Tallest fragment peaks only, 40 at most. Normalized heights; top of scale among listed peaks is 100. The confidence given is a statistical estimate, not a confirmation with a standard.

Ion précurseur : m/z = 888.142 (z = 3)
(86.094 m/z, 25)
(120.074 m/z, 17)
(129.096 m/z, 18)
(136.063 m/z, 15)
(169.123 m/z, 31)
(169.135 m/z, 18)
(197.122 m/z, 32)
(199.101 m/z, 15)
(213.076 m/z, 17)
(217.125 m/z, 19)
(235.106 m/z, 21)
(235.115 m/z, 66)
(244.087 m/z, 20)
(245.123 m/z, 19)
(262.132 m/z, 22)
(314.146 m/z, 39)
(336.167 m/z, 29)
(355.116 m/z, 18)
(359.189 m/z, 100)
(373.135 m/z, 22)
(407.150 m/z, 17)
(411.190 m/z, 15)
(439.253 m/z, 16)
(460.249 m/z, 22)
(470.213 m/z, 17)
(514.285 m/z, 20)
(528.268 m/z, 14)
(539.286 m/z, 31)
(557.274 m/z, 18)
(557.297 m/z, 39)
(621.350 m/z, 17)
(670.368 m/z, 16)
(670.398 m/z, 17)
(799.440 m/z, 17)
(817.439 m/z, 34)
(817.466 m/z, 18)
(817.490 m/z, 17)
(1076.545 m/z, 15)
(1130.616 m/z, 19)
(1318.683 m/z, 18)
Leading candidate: ITAPHTPVPFSPVLEDQYLPTPDK (0.90)
Modified residues: none
Formula: C124H188N28O37
Theoretical neutral mass: 2661.3690 Da
Share of listed intensity explained: 40%
Bonds covered: 8 of 23
Protein: Acetoin:2,6-dichlorophenolindophenol oxidoreductase subunit beta (acoB, O34591)
Protein's organism: Bacillus subtilis
Neutral mass: 2661.404 Da
Fragment annotation: 359.19 (y3); 460.25 (y4); 557.30 (y5); 670.37 (y6); 1076.55 (y9); 1318.68 (y11); 621.35 (b6); 817.47 (b8); 539.29 (y5-18); 799.44 (b8-18); 1130.62 (b11-18); 336.17 (internal-PHT); 411.19 (internal-PTPD); 86.09 (immonium L/I)

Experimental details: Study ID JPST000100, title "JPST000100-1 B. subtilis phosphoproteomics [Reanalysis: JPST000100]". This one is from Bacillus subtilis. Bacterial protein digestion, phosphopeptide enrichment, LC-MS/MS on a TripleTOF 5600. Sample conditions: extract: phosphopeptide enrichment. The digestion used trypsin. Spectra were acquired on TripleTOF 5600.